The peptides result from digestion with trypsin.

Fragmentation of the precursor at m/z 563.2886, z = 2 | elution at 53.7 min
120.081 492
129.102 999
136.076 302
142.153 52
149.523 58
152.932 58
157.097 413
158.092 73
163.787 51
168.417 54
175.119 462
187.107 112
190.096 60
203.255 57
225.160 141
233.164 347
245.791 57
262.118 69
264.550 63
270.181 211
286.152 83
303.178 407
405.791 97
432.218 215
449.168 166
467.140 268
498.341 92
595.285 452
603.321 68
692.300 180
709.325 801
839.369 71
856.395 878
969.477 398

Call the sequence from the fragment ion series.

Taking the precursor at m/z 563.2886 with its charge of 2+, we get a neutral mass of 1124.563 Da.

The y ions, taken from the C-terminus, build up from water plus a proton (19.018):
y1 175.119: +156.101 = R
y2 303.178: +128.059 = Q
y3 432.218: +129.040 = E
y4 595.285: +163.067 = Y
y5 709.325: +114.040 = N
y6 856.395: +147.070 = F
y7 969.477: +113.082 = L/I
Delta (MH+ - last y): 156.09 = maybe R, or G + V; order not shown

Starting from a proton (1.007), the b series reads from the N-terminus:
b? 157.097: +156.090 = maybe R, or G + V; order not shown
b? 270.181: +113.084 = L/I

Sequence with mass gaps: (156.090 Da)LFNYEQR. Read L as L or I.

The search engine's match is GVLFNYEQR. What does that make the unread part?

Gap 156.090 -> GV (156.090)
Peptide mass: 1124.561 Da (calculated).

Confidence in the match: 99%
Peak identities: imm. F 120.081 | a2 129.102 | imm. Y 136.076 | b2 157.097 | y1-NH3 158.092 | y1 175.119 | int(FN) 262.118 | b3 270.181 | y2-NH3 286.152 | y2 303.178 | y3 432.218 | y4 595.285 | y5-NH3 692.300 | y5 709.325 | y6-NH3 839.369 | y6 856.395 | y7 969.477